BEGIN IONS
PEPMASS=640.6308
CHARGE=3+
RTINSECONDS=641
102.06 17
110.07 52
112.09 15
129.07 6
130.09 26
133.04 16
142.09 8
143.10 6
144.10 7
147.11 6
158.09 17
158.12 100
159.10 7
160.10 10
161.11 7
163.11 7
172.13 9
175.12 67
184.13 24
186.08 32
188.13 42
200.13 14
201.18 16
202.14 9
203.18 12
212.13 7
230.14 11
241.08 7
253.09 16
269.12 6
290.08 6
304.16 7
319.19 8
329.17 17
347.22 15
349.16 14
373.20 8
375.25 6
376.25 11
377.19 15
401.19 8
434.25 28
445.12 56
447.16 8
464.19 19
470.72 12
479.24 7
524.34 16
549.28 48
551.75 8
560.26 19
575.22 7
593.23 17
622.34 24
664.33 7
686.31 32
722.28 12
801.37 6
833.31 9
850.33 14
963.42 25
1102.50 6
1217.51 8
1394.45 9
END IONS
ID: [iTRAQ8plex]-EDHDRLQEEC[Carbamidomethyl]ER
Match probability: 0.99
Lower-ranked matches: n/a
Modified residues: an iTRAQ 8-plex tag on the N-terminus and carbamidomethylation on C10; Formula: C69[13C]7H122N25[15N]O30S; Share of listed intensity explained: 47%; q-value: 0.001; Protein: Mitotic arrest deficient 1 like 1 (Mad1l1, A0A8I6A596); Measured neutral mass: 1918.871 Da; Residues whose order the peaks leave open: H3-D4
Peak annotations:
175.12  y1
110.07  immonium H
549.28  b2
686.31  y10^2
434.25  b1
963.42  y7
560.26  y8^2
464.19  y3
102.06  immonium E
593.23  y4
158.09  y1-NH3
133.04  immonium C(cam)
253.09  int(DH)
112.09  immonium R-NH3
850.33  y6
722.28  y5
470.72  b5-NH3^2
833.31  y6-NH3
551.75  y8-NH3^2
1217.51  y9-NH3
401.19  b4^2
447.16  y3-NH3
304.16  y2
479.24  b5^2
664.33  b8^2
575.22  y4-H2O
801.37  b4
1102.50  y8-NH3
290.08  int(EC[Carbamidomethyl])

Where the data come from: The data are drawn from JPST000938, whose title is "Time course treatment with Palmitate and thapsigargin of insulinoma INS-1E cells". Sample origin: Rattus rattus. Sample conditions: material: INS-1E insulinoma cells; strain: INS-1E. Protease used: trypsin. These are HCD spectra acquired on LTQ Orbitrap Velos.